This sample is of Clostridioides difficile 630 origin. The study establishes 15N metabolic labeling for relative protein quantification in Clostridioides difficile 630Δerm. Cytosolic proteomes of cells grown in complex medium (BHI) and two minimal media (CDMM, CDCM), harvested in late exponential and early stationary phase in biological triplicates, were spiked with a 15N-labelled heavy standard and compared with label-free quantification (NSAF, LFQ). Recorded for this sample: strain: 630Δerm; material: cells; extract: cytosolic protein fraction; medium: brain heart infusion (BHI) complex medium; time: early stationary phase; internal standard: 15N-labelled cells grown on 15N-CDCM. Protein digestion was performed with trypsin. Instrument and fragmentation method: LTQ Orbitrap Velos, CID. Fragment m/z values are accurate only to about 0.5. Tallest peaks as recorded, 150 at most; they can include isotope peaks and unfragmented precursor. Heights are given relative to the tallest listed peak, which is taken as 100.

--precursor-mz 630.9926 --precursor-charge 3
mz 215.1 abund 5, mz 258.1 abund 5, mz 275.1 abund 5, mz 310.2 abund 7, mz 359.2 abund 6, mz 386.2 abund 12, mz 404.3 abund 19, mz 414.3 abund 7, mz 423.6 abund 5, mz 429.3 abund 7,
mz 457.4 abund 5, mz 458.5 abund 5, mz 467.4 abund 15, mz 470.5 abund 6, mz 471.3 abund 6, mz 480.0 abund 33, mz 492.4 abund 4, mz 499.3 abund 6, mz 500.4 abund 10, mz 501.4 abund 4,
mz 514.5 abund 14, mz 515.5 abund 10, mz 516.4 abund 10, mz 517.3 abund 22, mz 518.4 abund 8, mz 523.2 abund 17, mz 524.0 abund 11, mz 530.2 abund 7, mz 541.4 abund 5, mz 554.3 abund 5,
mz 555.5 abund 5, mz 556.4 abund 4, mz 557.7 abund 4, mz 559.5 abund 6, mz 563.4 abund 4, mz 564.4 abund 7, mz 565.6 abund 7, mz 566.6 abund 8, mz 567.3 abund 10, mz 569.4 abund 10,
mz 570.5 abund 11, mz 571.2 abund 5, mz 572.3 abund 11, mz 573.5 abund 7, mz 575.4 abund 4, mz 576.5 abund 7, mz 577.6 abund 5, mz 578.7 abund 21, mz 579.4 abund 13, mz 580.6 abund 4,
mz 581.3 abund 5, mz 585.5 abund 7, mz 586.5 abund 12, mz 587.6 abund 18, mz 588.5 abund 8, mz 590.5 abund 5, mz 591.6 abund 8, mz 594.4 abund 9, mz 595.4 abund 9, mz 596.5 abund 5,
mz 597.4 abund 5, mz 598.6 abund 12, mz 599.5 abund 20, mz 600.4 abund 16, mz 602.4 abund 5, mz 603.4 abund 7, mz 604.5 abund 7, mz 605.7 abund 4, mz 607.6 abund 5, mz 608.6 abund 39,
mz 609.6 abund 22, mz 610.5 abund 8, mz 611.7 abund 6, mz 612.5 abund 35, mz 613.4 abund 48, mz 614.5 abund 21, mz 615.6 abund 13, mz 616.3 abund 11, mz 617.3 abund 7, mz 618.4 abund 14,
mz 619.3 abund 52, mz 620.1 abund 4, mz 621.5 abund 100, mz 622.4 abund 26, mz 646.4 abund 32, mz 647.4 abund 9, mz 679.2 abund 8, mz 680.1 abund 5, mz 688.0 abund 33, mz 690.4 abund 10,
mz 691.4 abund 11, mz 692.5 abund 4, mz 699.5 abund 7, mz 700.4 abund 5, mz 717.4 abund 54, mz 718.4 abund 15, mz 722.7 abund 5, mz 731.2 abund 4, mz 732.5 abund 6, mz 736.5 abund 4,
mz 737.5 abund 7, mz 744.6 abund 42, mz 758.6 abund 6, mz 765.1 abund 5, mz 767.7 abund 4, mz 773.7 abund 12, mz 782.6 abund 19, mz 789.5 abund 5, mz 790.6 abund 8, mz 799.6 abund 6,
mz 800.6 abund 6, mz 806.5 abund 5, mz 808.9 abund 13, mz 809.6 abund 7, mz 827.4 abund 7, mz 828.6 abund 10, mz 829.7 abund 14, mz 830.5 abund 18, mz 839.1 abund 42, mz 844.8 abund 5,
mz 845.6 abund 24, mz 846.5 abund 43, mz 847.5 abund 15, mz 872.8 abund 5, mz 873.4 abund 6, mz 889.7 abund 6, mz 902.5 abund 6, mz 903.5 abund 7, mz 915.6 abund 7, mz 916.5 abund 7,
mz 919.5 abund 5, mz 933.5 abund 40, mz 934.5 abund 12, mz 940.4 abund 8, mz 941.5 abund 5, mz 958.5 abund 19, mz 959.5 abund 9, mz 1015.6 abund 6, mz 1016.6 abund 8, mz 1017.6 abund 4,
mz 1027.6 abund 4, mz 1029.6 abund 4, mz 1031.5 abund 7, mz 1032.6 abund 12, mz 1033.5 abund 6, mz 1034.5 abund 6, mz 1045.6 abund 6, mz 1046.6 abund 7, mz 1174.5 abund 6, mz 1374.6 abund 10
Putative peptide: ITITSNTNLSEAEIEQK
How sure: very high
Modifications: none | Elemental formula: C79H135N21O32 | Calculated mass: 1889.9582 Da | Explained intensity: 38% | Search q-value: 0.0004 | Protein match: Chaperone protein DnaK (dnaK, Q182E8)
Annotated peaks: y2 = 275.1; b3-H2O = 310.2; y3-H2O = 386.2; y3 = 404.3; b4 = 429.3; y8^2 = 467.4; b9^2 = 480.0; b10-H2O^2 = 514.5; b5 = 516.4; y4 = 517.3; y4 M+1 = 518.4; b6-NH3 = 613.4; b6-NH3 M+1 = 614.5; y5 = 646.4; y5 M+1 = 647.4; b13^2 = 688.0; y6 = 717.4; y6 M+1 = 718.4; b14^2 = 744.6; y14^2 = 782.6; b15^2 = 808.9; y15^2 = 839.1; b8 = 845.6; y7 = 846.5; y7 M+1 = 847.5; y8 = 933.5; y8 M+1 = 934.5; b9 = 958.5; b9 M+1 = 959.5; b10-H2O = 1027.6; b10 = 1045.6; y9 = 1046.6; b11 = 1174.5; b13 = 1374.6